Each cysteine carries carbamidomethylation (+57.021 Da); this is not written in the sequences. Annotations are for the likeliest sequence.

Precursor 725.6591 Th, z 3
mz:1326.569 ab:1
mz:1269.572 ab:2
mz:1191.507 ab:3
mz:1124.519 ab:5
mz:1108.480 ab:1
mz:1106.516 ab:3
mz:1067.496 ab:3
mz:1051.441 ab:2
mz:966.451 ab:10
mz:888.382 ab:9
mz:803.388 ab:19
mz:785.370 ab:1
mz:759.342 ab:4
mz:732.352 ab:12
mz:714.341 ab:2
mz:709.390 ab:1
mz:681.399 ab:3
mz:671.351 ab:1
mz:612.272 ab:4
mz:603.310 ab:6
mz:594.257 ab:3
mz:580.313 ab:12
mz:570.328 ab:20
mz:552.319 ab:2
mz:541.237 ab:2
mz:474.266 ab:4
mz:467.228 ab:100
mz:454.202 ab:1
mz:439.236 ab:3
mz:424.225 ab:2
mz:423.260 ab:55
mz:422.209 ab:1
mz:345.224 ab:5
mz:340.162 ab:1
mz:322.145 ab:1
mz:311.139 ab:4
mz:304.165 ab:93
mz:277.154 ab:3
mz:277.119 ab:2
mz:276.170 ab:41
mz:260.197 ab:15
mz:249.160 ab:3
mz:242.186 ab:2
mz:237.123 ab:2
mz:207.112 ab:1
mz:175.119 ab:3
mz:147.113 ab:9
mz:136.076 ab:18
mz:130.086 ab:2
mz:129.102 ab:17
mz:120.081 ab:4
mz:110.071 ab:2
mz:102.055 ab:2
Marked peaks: 175.119: y1+ +R, 345.224: y3+ +GL, 474.266: y4+ +E, 603.310: y5+ +E, 732.352: y6+ +E, 803.388: y7+ +A, 966.451: y8+ +Y, 1067.496: y9+ +T, 1124.519: y10+ +G, 340.162: b3+ +TTH, 454.202: b4+ +N, 541.237: b5+ +S, 612.272: b6+ +A, 759.342: b7+ +F, 888.382: b8+ +E, 1051.441: b9+ +Y, 714.341: y6-H2O+, 785.370: y7-H2O+, 1106.516: y10-H2O+, 1269.572: y11-H2O+, 594.257: b6-H2O+, 1191.507: b11-H2O+, 102.055: immonium E, 110.071: immonium H, 120.081: immonium F, 136.076: immonium Y
Candidates:
#1 TTHNSAFEYGTYAEEEGLR [99%]
Calculated monoisotopic mass: 2173.9552 Da
Mass error: +0.1 ppm
Explained intensity: 25%
Backbone bonds with an ion: 15 of 18
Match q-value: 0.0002
Measured neutral mass: 2173.955 Da

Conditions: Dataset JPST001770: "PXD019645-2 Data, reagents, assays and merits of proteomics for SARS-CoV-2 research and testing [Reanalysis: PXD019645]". Enzyme: trypsin. Instrument: Orbitrap Fusion Lumos.